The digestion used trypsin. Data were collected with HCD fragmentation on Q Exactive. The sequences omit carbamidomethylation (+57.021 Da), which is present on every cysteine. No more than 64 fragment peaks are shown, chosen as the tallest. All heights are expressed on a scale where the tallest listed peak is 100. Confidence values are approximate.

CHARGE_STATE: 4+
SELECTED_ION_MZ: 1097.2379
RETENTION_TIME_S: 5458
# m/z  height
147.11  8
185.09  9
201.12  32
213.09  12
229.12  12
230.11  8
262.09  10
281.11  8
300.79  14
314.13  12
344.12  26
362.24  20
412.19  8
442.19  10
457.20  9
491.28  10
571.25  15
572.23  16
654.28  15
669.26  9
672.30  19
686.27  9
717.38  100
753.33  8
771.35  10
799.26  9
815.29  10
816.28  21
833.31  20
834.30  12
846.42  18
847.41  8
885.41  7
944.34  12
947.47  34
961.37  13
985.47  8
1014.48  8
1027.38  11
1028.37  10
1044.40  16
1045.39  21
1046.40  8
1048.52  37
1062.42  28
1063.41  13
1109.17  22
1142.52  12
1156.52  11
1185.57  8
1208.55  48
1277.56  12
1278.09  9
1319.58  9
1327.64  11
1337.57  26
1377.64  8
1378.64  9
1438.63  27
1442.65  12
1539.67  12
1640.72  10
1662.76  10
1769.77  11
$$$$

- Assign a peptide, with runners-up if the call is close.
  DLGGNDNM(+15.99)GATPDTQETVLEGKDEIETTTECTTEPEESKK
Est. probability: 0.99

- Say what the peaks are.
  147.11 y1+, 362.24 y3+, 491.28 y4+, 717.38 y6+, 846.42 y7+, 947.47 y8+, 1048.52 y9+, 1208.55 y10+, 1337.57 y11+, 1438.63 y12+, 1539.67 y13+, 1640.72 y14+, 1769.77 y15+, 1156.52 y20++, 771.35 y20+++, 1377.64 y24++, 1662.76 y29++, 1142.52 y30+++, 229.12 b2+, 457.20 b5+, 572.23 b6+, 686.27 b7+, 833.31 b8+, 961.37 b10+, 1062.42 b11+, 1319.58 y11-H2O+, 669.26 b7-NH3+, 815.29 b8-H2O+, 816.28 b8-NH3+, 944.34 b10-NH3+, 1044.40 b11-H2O+, 1045.39 b11-NH3+, 201.12 a2+, 185.09 internal-PD-CO, 213.09 internal-PD, 230.11 internal-TQ, 262.09 internal-NM(+15.99), 314.13 internal-TPD, 344.12 internal-NDN, 442.19 internal-PDTQ

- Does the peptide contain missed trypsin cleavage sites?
  2, C-terminal to K22 and K39.

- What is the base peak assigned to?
  That peak, m/z 717.38, is y6+: the last 6 residues (PEESKK), charge 1+.

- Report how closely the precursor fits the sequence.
  A theoretical m/z of 1097.2365 puts the error at +1.2 ppm.